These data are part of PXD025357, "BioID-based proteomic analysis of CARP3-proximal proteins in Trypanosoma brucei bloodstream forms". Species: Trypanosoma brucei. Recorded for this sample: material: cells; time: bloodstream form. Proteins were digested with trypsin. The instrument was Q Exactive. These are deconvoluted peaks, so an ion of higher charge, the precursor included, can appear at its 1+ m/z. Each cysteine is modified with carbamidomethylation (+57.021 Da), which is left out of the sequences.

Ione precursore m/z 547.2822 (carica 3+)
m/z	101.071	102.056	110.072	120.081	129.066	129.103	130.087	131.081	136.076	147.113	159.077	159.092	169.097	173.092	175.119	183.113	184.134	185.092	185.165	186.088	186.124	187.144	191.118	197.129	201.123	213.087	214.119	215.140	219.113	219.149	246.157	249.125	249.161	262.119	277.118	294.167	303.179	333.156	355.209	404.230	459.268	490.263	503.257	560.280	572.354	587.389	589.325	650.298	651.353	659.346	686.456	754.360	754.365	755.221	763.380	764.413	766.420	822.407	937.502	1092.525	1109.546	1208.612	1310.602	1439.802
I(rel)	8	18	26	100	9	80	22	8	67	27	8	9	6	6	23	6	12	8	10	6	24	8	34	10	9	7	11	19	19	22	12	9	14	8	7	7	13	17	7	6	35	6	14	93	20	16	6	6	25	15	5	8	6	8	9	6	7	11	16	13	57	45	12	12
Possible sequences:
1. AFNVVGDGNGHIGVGAR (0.99)
Modified residues: none; Molecular formula: C70H110N24O22; Precursor error: +1.3 ppm; Explained intensity: 38%; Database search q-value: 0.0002; Observed mass: 1638.825 Da
Annotated peaks:
imm H: 110.072
imm F: 120.081
y1: 175.119
a2: 191.118
int. GVG: 214.119
b2: 219.113
y2: 246.157
y3: 303.179
b3: 333.156
y7++: 355.209
y5: 459.268
y6: 572.354
y10: 937.502
y12-NH3: 1092.525
y12: 1109.546
y13: 1208.612